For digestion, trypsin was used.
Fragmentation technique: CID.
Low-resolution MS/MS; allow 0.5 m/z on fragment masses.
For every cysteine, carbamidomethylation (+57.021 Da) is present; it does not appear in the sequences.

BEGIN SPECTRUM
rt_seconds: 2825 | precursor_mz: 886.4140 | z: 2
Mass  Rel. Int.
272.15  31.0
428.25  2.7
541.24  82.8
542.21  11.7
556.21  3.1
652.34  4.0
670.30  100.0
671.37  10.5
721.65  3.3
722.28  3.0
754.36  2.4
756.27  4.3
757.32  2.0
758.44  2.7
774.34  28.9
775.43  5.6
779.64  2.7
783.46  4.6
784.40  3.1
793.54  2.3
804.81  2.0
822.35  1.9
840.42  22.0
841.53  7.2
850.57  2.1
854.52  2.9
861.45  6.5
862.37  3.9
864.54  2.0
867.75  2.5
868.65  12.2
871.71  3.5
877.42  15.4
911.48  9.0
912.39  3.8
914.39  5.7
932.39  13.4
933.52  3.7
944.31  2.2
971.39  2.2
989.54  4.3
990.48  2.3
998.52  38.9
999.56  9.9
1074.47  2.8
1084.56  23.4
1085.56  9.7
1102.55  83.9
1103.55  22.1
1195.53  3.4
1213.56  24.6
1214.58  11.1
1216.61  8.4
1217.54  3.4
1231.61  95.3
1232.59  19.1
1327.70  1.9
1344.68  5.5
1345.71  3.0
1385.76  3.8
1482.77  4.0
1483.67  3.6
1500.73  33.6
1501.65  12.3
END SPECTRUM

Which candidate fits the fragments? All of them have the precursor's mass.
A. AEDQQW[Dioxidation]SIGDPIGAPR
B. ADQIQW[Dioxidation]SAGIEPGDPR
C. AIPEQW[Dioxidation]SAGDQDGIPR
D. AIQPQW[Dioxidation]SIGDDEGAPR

B

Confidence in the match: 0.90
Identified fragments: 670.30 [y6], 1231.61 [b11], 1102.55 [b10], 541.24 [y5], 998.52 [y10], 1500.73 [b14], 272.15 [y2], 774.34 [b6], 1213.56 [b11-18], 1084.56 [b10-18], 1103.55 [b10 M+1], 840.42 [y8], 1232.59 [b11 M+1], 877.42 [precursor-18^2], 932.39 [b8], 1501.65 [b14 M+1], 542.21 [y5 M+1], 671.37 [y6 M+1], 999.56 [y10 M+1], 1085.56 [b10-18 M+1], 911.48 [y9], 1216.61 [y11], 841.53 [y8 M+1], 861.45 [b7], 914.39 [b8-18], 775.43 [b6 M+1], 1344.68 [y12], 783.46 [y7], 989.54 [b9], 756.27 [b6-18], 652.34 [y6-18], 1482.77 [b14-18], 862.37 [b7 M+1], 912.39 [y9 M+1], 1385.76 [b13], 933.52 [b8 M+1], 1217.54 [y11 M+1], 556.21 [b5], 1345.71 [y12 M+1], 1074.47 [a10], 428.25 [b4], 990.48 [b9 M+1], 793.54 [y14^2], 971.39 [b9-18], 757.32 [b6-17], 822.35 [y8-18]